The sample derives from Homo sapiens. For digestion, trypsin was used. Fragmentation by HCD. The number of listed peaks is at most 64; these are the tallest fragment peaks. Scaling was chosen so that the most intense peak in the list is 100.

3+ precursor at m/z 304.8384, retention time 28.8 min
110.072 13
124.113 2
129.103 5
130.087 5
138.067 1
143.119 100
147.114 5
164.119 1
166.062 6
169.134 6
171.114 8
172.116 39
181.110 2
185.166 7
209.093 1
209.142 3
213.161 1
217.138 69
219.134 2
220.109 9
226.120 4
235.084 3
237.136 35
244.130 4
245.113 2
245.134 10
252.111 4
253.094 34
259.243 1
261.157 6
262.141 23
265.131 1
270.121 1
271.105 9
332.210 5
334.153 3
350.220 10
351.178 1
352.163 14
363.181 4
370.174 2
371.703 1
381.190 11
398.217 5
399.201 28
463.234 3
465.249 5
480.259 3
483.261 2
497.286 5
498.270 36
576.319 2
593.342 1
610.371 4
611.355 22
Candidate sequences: {"GLMLVHN(+0.98)K": 0.99}
Formula: C40H69N11O11S
Calculated mass: 911.4899 Da
Observed mass: 911.493 Da
Order not fixed by the main ion series: G1-L2
Explained peaks:
110.072 13 H immonium
124.113 2 ?
129.103 5 y1-H2O
130.087 5 y1-NH3
138.067 1 ?
143.119 100 a2
147.114 5 y1
164.119 1 ?
166.062 6 ?
169.134 6 ?
171.114 8 b2
172.116 39 ?
181.110 2 ?
185.166 7 int LV-CO
209.093 1 ?
209.142 3 int VH-CO
213.161 1 int LV
217.138 69 int LM-CO
219.134 2 ?
220.109 9 ?
226.120 4 ?
235.084 3 ?
237.136 35 int VH
244.130 4 y2-H2O
245.113 2 y2-NH3
245.134 10 int LM
252.111 4 ?
253.094 34 int HN(+0.98)
259.243 1 ?
261.157 6 ?
262.141 23 y2
265.131 1 ?
270.121 1 ?
271.105 9 ?
332.210 5 ?
334.153 3 ?
350.220 10 int LVH
351.178 1 ?
352.163 14 int VHN(+0.98)
363.181 4 ?
370.174 2 ?
371.703 1 y6++
381.190 11 y3-H2O
398.217 5 ?
399.201 28 y3
463.234 3 ?
465.249 5 int LVHN(+0.98)
480.259 3 y4-H2O
483.261 2 ?
497.286 5 ?
498.270 36 y4
576.319 2 ?
593.342 1 ?
610.371 4 ?
611.355 22 y5